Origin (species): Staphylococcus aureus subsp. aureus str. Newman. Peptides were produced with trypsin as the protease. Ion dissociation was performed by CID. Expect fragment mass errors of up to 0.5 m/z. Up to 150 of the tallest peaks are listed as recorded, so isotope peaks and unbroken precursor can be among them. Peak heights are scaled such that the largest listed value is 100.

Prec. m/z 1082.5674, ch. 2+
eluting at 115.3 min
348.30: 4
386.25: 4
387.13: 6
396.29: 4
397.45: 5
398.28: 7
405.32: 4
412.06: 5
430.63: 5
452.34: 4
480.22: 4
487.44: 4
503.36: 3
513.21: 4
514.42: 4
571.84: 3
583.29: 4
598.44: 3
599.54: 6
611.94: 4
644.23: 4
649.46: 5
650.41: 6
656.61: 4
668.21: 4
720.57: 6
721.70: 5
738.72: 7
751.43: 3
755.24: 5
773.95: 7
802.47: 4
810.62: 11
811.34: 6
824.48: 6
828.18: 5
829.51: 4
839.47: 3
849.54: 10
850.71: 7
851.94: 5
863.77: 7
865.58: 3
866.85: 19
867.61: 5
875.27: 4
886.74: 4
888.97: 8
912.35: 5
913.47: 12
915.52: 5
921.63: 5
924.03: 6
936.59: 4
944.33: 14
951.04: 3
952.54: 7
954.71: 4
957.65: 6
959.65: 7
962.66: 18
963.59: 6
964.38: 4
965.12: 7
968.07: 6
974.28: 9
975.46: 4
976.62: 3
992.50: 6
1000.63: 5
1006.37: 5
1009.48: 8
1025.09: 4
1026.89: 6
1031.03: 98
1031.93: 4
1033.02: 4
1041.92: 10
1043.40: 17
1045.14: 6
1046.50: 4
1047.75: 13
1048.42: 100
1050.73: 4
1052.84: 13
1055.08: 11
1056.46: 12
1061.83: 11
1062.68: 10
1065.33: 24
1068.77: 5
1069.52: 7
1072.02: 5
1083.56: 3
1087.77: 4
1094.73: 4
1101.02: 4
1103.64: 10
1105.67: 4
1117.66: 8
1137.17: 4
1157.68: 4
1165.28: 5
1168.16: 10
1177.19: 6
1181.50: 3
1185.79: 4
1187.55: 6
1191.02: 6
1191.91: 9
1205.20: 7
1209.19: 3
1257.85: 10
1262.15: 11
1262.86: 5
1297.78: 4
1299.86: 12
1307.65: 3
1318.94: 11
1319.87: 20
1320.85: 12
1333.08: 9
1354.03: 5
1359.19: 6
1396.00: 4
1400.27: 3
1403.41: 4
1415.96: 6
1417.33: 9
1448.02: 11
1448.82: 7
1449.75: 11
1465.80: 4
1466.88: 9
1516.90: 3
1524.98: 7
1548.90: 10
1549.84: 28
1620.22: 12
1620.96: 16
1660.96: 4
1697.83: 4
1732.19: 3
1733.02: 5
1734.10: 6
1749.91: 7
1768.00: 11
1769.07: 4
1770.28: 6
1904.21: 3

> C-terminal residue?
Lysine (K).

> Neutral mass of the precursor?
The calculation (m/z − 1.00728) × 2 returns 2163.120 Da.

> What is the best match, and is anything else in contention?
FNGILATEGAEVLEAK[Label:13C(6)15N(2)]DWGK[Label:13C(6)15N(2)]
Match confidence: very strong, 99%
Competing matches: -

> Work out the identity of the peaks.
y5 = 649.46, y6 = 720.57, y7 = 849.54, y8 = 962.66, y9 = 1061.83, y12 = 1318.94, y13 = 1448.02, y14 = 1548.90, y15 = 1620.22, y15++ = 810.62, b11 = 1103.64, b6-NH3 = 599.54, b9-NH3 = 886.74, b10-NH3 = 957.65, b12-NH3 = 1185.79, y7 isotope = 850.71, y8 isotope = 963.59